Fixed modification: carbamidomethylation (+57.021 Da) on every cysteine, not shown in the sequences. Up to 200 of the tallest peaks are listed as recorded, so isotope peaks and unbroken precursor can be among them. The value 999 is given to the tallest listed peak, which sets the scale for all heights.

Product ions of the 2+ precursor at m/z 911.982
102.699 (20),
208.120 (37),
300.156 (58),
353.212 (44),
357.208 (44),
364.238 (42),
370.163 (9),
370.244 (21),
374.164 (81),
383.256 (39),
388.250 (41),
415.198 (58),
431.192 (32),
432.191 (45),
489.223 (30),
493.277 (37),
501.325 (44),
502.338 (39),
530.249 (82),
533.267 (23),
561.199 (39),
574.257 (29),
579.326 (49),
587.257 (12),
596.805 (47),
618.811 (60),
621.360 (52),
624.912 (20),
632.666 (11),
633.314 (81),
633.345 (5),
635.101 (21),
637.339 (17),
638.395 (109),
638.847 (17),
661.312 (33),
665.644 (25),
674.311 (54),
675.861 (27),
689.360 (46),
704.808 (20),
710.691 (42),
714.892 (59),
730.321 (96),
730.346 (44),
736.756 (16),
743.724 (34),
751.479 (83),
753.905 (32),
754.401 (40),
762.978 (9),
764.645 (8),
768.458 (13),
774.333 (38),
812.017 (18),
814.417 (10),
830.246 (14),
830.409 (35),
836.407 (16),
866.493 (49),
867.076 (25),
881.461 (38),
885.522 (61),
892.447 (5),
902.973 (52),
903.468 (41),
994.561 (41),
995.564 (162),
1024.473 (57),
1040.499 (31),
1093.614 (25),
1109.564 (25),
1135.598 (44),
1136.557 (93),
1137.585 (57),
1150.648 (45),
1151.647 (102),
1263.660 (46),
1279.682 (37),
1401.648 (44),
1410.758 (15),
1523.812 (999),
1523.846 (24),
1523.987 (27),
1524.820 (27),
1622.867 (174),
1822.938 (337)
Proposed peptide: EAVPFEGVQDLHIQIK [0.99]
Modified residues: none; Calculated mass: 1821.9625 Da; Backbone bonds with an ion: 10 of 15; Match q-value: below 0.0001; Protein match: Complement C3 (LOC528040, E1B805); Position in protein: 1286-1301; Precursor neutral mass: 1821.949 Da
Peak annotations: 388.250 y(3); 638.395 y(5); 751.479 y(6); 866.493 y(7); 994.561 y(8); 1093.614 y(9); 1150.648 y(10); 1279.682 y(11); 1523.812 y(13); 1622.867 y(14); 300.156 b(3); 730.346 b(7); 370.244 y(3)-H2O; 621.360 y(5)-NH3; 753.905 y(13)-NH3^2+; 830.409 b(15)-NH3^2+; 902.973 p-H2O^2+; 431.192 internal PFEG; 754.401 y(13)-NH3^2+ 13C; 903.468 p-H2O^2+ 13C; 1524.820 y(13) 13C

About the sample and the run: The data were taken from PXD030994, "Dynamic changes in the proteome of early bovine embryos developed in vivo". Sample from Bos taurus. Conditions of this sample: strain: Holstein (donor dams); material: pooled embryos; setting: developed in vivo; time: 8-12 cell stage. enzyme=trypsin. The measurements were made on timsTOF Pro.